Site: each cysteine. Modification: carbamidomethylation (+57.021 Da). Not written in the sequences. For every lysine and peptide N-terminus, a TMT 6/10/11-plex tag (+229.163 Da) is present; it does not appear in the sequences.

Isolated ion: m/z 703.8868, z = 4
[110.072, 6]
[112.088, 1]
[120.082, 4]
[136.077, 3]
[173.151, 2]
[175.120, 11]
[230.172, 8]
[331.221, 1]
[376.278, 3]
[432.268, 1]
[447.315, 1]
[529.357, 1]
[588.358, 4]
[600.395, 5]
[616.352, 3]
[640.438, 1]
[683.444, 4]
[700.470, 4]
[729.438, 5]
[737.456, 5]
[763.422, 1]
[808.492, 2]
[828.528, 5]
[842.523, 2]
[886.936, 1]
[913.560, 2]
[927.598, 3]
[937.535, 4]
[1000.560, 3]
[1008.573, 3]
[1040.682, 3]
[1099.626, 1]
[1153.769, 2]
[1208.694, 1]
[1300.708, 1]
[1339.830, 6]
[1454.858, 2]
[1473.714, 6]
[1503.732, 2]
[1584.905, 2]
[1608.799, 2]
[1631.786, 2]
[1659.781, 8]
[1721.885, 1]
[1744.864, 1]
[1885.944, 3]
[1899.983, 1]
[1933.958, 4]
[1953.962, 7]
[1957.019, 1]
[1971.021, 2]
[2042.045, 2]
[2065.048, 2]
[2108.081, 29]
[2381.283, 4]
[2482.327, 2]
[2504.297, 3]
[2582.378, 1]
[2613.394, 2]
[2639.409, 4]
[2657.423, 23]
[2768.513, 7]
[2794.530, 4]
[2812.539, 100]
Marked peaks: 175.12 (y1+ +R); 700.47 (y4+ +PAK); 828.53 (y6+ +GA); 927.60 (y7+ +V); 1040.68 (y8+ +L); 1153.77 (y9+ +I); 1339.83 (y11+ +GE); 1454.86 (y12+ +D); 1899.98 (y15+ +YME(na)); 1971.02 (y16+ +A); 2381.28 (y20+); 2482.33 (y21+ +T); 331.22 (b1+ +T); 432.27 (b2+ +T); 616.35 (b4+ +PS); 729.44 (b5+ +I); 842.52 (b6+ +I); 913.56 (b7+ +A); 1473.71 (b11+); 1659.78 (b13+ +GE); 1885.94 (b15+ +IL); 2042.05 (b17+ +VG); 683.44 (y4-NH3+); 588.36 (a4+); 1631.79 (a13+); 2812.54 (parent+); 112.09 (R-NH3 immonium); 136.08 (Y immonium); 230.17 (intact tag)
Peptide matches:
- TTPSIIAYMEDGEILVGAPAKR + a sodium ion in place of a proton (+21.982 Da) (site open) | 90%
From protein: Chaperone protein DnaK (dnaK, Q0K757)
Location: 35-56
Organism: Cupriavidus necator

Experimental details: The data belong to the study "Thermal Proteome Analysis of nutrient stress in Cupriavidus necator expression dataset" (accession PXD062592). Sample origin: Cupriavidus necator H16. Recorded for this sample: strain: H16; material: cells. The peptides result from digestion with trypsin. Measured on Q Exactive. Multiply charged fragments may be listed at their singly charged m/z, since the data were charge-deconvoluted.